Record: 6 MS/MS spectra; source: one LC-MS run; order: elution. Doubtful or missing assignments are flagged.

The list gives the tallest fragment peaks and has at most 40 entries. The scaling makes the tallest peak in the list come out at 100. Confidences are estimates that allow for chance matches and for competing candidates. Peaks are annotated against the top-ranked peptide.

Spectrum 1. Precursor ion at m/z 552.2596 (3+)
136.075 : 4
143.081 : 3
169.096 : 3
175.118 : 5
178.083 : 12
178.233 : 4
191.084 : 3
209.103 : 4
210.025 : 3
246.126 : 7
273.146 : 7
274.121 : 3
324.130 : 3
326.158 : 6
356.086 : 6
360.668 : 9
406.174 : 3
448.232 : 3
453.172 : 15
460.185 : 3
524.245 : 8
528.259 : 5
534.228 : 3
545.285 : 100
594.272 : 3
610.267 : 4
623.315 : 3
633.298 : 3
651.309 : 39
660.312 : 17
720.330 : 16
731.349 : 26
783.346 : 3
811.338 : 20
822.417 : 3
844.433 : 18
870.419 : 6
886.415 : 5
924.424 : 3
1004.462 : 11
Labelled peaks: 175.12 [y1], 209.10 [b2], 246.13 [int C(+57.02)L-CO], 273.15 [y4^2], 274.12 [int C(+57.02)L], 324.13 [b3], 326.16 [b6^2], 406.17 [b7^2], 448.23 [y3], 453.17 [b4], 460.19 [int C(+57.02)LAD], 528.26 [y4-NH3], 534.23 [b5-H2O], 545.29 [y4], 623.32 [a6], 633.30 [b6-H2O], 651.31 [b6], 660.31 [y5], 731.35 [y6], 783.35 [a7], 811.34 [b7], 844.43 [y7], 924.42 [b8], 1004.46 [y8]
Proposed sequence: HADEVVC(+57.02)LADPC(+57.02)LR [75%]

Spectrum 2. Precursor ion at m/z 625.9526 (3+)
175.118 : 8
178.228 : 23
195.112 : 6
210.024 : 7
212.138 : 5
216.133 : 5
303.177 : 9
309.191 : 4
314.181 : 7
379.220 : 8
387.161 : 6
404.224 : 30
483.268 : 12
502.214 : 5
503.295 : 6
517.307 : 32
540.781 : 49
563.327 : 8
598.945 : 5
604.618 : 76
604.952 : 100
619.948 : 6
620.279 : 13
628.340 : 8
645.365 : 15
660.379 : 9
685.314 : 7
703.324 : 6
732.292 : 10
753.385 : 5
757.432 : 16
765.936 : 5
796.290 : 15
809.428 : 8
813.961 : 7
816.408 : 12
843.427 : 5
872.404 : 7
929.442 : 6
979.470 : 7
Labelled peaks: 175.12 [y1], 387.16 [b3], 483.27 [y8^2], 540.78 [y9^2], 604.62 [p-CH4SO^3], 604.95 [p-CH4SO^3 isotope], 619.95 [p-H2O^3], 620.28 [p-NH3^3], 732.29 [b6-CH4SO], 796.29 [b6], 809.43 [y7]
Proposed sequence: RDDM(+15.99)FDDRPFGFVSR [85%]
Modified residues: oxidation on M4 | Molecular formula: C81H118N24O26S | Bond coverage: 5 of 14 | Specificity: one end was not made by the enzyme

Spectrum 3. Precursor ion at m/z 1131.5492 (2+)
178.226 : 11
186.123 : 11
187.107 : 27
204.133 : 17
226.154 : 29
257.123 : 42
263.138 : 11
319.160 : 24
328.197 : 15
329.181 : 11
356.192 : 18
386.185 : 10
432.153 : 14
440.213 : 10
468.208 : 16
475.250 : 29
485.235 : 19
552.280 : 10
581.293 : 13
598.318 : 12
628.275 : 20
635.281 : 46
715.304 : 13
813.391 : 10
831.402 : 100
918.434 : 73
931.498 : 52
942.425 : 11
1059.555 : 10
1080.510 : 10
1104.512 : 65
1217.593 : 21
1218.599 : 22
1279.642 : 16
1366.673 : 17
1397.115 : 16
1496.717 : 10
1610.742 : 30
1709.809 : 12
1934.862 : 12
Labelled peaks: 263.14 [b2], 552.28 [b5], 931.50 [y8], 1059.56 [y9], 1279.64 [y11], 1366.67 [y12], 1610.74 [y14], 1709.81 [y15]
Proposed sequence: VYFAAVDESGYQPQGEVVFR via the M+1 peak [90%]
Modified residues: none | Molecular formula: C104H149N25O32 | Bond coverage: 7 of 19

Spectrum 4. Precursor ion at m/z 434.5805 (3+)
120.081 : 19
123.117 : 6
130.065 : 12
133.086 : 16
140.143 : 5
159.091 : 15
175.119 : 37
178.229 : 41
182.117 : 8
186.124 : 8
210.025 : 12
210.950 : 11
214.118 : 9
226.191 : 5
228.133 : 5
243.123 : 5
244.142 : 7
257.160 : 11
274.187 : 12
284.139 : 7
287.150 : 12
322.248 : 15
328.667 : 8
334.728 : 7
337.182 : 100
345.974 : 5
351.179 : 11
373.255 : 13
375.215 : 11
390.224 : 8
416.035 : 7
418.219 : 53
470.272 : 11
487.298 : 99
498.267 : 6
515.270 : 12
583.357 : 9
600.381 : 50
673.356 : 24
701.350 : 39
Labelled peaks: 120.08 [immonium F], 159.09 [immonium W], 175.12 [y1], 186.12 [int NV-CO], 214.12 [int NV], 228.13 [int IN], 257.16 [y2-NH3], 274.19 [y2], 284.14 [int PW], 287.15 [b2-NH3], 351.18 [b5^2], 373.26 [y3], 390.22 [a3], 418.22 [b3], 470.27 [y4-NH3], 487.30 [y4], 515.27 [b4], 583.36 [y5-NH3], 600.38 [y5], 673.36 [a5], 701.35 [b5]
Proposed sequence: FRNPWINVVR via the M+1 peak [99%]
Modified residues: none | Molecular formula: C61H93N19O13 | Bond coverage: 7 of 9 | Protein: WAP domain-containing protein (A0A8W8LME0)

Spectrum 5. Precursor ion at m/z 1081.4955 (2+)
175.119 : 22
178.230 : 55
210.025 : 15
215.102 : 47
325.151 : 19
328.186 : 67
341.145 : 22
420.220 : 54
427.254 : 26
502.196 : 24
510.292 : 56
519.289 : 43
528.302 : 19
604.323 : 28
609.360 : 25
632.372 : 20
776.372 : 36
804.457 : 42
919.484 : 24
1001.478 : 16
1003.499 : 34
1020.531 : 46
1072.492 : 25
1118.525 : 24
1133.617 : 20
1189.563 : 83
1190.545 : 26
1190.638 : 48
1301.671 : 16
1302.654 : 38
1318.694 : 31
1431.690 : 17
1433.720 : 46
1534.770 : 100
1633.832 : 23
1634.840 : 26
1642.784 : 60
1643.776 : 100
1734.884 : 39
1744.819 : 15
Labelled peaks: 175.12 [y1], 502.20 [b5-NH3], 604.32 [y5], 776.37 [y7], 1003.50 [y9], 1072.49 [p-H2O^2], 1118.53 [y10], 1189.56 [y11], 1302.65 [y12], 1431.69 [y13], 1643.78 [y15], 1744.82 [y16]
Proposed sequence: QTGMTPDQ(+0.98)IADNLGDVMQAR [98%]
Modified residues: deamidation on Q8 | Molecular formula: C87H144N26O34S2 | Bond coverage: 10 of 19

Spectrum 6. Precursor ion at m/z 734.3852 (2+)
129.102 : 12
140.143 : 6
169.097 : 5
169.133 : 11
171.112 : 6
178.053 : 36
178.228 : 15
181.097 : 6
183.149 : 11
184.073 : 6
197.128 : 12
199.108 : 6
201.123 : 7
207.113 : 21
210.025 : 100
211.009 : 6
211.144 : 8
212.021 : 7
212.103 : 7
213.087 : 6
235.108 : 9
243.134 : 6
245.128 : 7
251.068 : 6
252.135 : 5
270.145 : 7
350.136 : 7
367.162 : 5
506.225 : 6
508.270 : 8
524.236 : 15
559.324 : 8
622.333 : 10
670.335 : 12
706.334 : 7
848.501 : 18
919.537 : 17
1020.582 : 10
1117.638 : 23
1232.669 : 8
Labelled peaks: 207.11 [a2], 235.11 [b2], 252.14 [int PTA-H2O], 270.15 [int PTA], 350.14 [b3], 559.32 [y10^2], 622.33 [y5], 848.50 [y7], 919.54 [y8], 1020.58 [y9], 1117.64 [y10], 1232.67 [y11]
Proposed sequence: SFDPTAILNSVFR via the M+1 peak [99%]
Modified residues: none | Molecular formula: C67H103N17O20 | Bond coverage: 6 of 12

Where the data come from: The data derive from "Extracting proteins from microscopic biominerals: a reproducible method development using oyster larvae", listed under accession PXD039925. This sample is of Magallana hongkongensis origin. Method development for extracting proteins from microscopic biominerals, using the larval shells of the Hong Kong oyster. Shell proteins were extracted and analysed by bottom-up proteomics to establish a reproducible workflow. Sample conditions: material: larval shell; time: larva. The proteins had been digested by trypsin. Measured on Orbitrap Fusion Lumos (HCD).